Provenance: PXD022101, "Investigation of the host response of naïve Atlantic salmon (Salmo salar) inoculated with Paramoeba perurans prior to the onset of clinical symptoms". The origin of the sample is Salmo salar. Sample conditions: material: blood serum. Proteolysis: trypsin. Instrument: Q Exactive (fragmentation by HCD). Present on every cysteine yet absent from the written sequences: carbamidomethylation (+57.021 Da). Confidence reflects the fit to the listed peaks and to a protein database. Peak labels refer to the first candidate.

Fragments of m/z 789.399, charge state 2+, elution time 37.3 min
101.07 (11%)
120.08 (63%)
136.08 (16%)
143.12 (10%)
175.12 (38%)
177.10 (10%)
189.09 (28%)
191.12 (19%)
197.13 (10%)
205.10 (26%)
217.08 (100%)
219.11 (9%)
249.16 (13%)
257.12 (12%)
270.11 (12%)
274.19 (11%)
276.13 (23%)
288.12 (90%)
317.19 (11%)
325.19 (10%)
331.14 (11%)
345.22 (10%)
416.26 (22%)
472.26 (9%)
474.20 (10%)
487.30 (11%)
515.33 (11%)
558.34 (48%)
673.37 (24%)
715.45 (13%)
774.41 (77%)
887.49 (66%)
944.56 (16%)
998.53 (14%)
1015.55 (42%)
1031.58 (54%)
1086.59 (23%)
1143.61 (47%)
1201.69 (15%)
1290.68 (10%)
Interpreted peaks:
101.07	imm Q
120.08	imm F
175.12	y1
177.10	int(FG-CO)
189.09	a2
191.12	int(AF-CO)
205.10	int(FG)
217.08	b2
219.11	int(AF)
257.12	int(GAQ)
270.11	b3-H2O
274.19	y2
276.13	int(AFG)
288.12	b3
345.22	y3
416.26	y4
474.20	b5-H2O
487.30	y5
558.34	y6
673.37	y7
774.41	y8
887.49	y9
998.53	y10-NH3
1015.55	y10
1086.59	y11
1143.61	y12
1290.68	y13
Possible sequences:
1) SEAFGAQLTDAAAAVR (confidence 99%)
Modified residues: none
Calculated monoisotopic mass: 1576.7845 Da
Intensity explained: 81%
Bond coverage: 14 of 15
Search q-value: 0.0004
Protein: Apolipoprotein A-I (APOA1, B5XBH3)
Taxon: Salmo salar
Peptide ends: one end was not made by the enzyme
Order not shown by the fragments: S1-E2